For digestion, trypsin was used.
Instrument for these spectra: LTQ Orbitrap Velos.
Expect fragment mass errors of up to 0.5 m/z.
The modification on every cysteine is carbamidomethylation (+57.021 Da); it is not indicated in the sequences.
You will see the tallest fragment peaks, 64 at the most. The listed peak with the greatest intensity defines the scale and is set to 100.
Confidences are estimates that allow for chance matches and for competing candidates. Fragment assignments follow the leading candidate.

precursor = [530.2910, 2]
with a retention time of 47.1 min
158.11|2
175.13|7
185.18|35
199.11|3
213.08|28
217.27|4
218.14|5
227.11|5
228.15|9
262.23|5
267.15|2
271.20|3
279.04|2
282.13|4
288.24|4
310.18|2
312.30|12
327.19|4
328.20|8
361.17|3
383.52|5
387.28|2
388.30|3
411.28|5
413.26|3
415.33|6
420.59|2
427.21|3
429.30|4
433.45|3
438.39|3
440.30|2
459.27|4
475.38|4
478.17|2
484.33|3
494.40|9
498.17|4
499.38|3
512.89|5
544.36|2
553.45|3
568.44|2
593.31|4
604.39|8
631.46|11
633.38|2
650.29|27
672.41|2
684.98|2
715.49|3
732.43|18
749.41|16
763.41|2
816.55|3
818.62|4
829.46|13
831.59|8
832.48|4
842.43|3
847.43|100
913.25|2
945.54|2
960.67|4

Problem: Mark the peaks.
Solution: 218.14 [y2 +AK] | 388.30 [y4 +GL] | 631.46 [y6 +DQ] | 732.43 [y7 +T] | 847.43 [y8 +D] | 213.08 [b2 +VI] | 328.20 [b3 +D] | 429.30 [b4 +T] | 544.36 [b5 +D] | 672.41 [b6 +Q] | 842.43 [b8 +GL] | 829.46 [y8-H2O] | 310.18 [b3-H2O] | 411.28 [b4-H2O] | 185.18 [a2]

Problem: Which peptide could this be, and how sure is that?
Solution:
- VIDTDQGLAK 99%

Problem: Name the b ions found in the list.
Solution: b2, b3, b4, b5, b6 and b8.

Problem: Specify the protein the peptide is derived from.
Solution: protein-synthesizing GTPase (CGC20_7960, A0A504XDD9), residues 16 to 25 (shared; other genes: 4).

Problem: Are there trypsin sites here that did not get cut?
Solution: No.